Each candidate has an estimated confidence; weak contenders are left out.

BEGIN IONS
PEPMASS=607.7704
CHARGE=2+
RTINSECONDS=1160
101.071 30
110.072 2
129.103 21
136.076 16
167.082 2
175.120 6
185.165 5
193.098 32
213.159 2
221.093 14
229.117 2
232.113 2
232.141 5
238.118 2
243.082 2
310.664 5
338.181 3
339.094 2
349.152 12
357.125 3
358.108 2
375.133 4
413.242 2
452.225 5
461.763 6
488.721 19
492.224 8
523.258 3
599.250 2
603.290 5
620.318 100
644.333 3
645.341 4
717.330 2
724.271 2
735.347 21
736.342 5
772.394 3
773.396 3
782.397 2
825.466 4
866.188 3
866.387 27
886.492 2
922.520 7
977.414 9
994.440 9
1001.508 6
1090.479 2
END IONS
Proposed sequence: GYQMDPANYR, near certain
Elemental formula: C52H75N15O17S
Monoisotopic mass: 1213.5186 Da
Mass error: +6.3 ppm
Intensity explained: 73%
Bonds covered: 8 of 9
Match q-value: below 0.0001
Observed mass: 1213.526 Da
Fragment ions: y5 = 620.32, a2 = 193.10, imm(Q) = 101.07, y7 = 866.39, y6 = 735.35, y8-H2O^2 = 488.72, imm(Y) = 136.08, b2 = 221.09, b3 = 349.15, y8 = 994.44, y8-NH3 = 977.41, y1 = 175.12, y3 = 452.23, y5-NH3 = 603.29, y5^2 = 310.66, internal-QMD = 375.13, y2 = 338.18, y4 = 523.26, y6-H2O = 717.33, parent-NH3^2 = 599.25

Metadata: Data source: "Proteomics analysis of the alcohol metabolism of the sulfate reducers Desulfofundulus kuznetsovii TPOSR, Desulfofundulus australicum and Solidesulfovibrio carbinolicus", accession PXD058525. Sample conditions: material: cells; genotype: wild type; treatment: electron donor: ethanol; dose: 20 mM; medium: sulfate basal medium with cobalt and vitamin B12; time: mid-exponential phase. The protein sample was treated with trypsin for digestion. Acquisition: HCD on Orbitrap Exploris 480.